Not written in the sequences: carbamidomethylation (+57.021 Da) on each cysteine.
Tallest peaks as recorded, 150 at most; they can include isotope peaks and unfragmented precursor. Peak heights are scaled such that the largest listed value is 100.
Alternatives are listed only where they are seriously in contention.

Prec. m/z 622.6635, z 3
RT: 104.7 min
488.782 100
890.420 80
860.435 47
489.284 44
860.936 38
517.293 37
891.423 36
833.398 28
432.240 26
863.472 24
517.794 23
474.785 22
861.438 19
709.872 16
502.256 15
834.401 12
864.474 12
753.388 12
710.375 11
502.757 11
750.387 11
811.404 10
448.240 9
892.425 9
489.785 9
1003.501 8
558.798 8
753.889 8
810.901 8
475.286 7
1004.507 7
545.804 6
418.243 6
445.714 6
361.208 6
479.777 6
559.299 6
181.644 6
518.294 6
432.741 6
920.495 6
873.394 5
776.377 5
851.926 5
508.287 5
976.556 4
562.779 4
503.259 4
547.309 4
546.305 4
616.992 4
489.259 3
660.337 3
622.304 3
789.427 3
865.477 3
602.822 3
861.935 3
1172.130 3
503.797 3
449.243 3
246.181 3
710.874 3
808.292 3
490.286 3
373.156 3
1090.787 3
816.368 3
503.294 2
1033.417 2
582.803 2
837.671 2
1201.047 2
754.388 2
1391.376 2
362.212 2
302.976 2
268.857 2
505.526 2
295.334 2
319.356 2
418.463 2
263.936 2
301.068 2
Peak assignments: y_2 = 246.181, y_3 = 361.208, y_4 = 448.240, y_5 = 547.309, y_7 = 776.377, y_8 = 833.398, y_9 = 890.420, y_9^2+ = 445.714, y_10 = 1003.501, y_10^2+ = 502.256, y_11^2+ = 558.798, b_9 = 750.387, b_10 = 863.472, b_10^2+ = 432.240, b_11 = 976.556, b_11^2+ = 488.782, b_12^2+ = 517.293, b_13^2+ = 545.804, b_14^2+ = 602.822, b_15^2+ = 660.337, b_16^2+ = 709.872, b_17^2+ = 753.388, b_18^2+ = 810.901, b_19^2+ = 860.435, y_8-NH3 = 816.368, y_9-NH3 = 873.394, b_11-H2O^2+ = 479.777, b_12-H2O^2+ = 508.287, b_19-NH3^2+ = 851.926, y_3 iso1 = 362.212, b_10^2+ iso1 = 432.741, y_4 iso1 = 449.243, b_11^2+ iso1 = 489.284, b_11^2+ iso2 = 489.785, b_11^2+ iso3 = 490.286, y_10^2+ iso1 = 502.757, y_10^2+ iso2 = 503.259, b_12^2+ iso1 = 517.794, b_12^2+ iso2 = 518.294, b_13^2+ iso1 = 546.305, y_11^2+ iso1 = 559.299, b_16^2+ iso1 = 710.375, b_16^2+ iso2 = 710.874, b_17^2+ iso1 = 753.889, b_17^2+ iso2 = 754.388, b_18^2+ iso1 = 811.404, y_8 iso1 = 834.401, b_19^2+ iso1 = 860.936, b_19^2+ iso2 = 861.438, b_19^2+ iso3 = 861.935, b_10 iso1 = 864.474, b_10 iso2 = 865.477, y_9 iso1 = 891.423, y_9 iso2 = 892.425, y_10 iso1 = 1004.507
Rank 1: GGAGHGSLIILGGNDVSDVK, 0.99
Modifications: none | Monoisotopic mass: 1864.9643 Da | Matched intensity: 88% | Bonds covered: 11 of 19 | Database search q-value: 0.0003 | Residues the ladder does not order: G1-I9

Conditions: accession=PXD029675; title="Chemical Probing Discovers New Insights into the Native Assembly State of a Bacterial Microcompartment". Species of origin: Salmonella enterica subsp. enterica serovar Typhimurium str. LT2. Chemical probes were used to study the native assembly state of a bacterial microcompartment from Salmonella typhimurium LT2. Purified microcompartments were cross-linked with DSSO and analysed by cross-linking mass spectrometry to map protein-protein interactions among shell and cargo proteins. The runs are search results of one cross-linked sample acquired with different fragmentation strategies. Conditions of this sample: strain: LT2; treatment: DSSO cross-linker. The digesting enzyme was trypsin. Fragment spectra were generated by CID and measured on Orbitrap Fusion Lumos.